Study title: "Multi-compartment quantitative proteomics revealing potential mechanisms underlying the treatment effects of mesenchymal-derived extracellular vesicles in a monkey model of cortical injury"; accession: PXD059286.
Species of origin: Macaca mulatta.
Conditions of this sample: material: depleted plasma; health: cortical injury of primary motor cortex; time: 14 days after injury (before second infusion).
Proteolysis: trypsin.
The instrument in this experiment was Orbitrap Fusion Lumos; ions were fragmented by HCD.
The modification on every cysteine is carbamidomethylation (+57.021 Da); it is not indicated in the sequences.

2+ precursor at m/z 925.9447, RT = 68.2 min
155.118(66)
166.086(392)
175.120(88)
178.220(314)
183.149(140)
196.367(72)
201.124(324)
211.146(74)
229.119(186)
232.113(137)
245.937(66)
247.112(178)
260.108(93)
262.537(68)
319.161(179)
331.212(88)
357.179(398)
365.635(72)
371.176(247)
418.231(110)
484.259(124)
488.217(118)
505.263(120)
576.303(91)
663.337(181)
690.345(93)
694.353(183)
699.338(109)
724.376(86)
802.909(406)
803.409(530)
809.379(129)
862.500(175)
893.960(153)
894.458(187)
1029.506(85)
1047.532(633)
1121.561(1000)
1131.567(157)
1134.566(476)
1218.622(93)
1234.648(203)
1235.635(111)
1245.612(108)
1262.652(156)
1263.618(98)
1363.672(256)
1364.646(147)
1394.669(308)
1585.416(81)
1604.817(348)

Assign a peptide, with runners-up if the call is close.
DIQMTQSPSSLSASVGDK - 99%

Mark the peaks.
201.12  a2
229.12  b2
319.16  y3
357.18  b3
418.23  y4
488.22  b4
505.26  y5
576.30  y6
663.34  y7
1047.53  y11
1134.57  y12
1245.61  y13-NH3
1363.67  y14
Probably co-isolated: VM[+15.9949]PICLPSKDYAEVGR, charge 2, m/z 925.96; its peaks: y1 175.12, b2 247.11, y3 331.21, y6 694.35, y7 809.38, y10 1121.56, y11 1234.65, y12 1394.67, y14 1604.82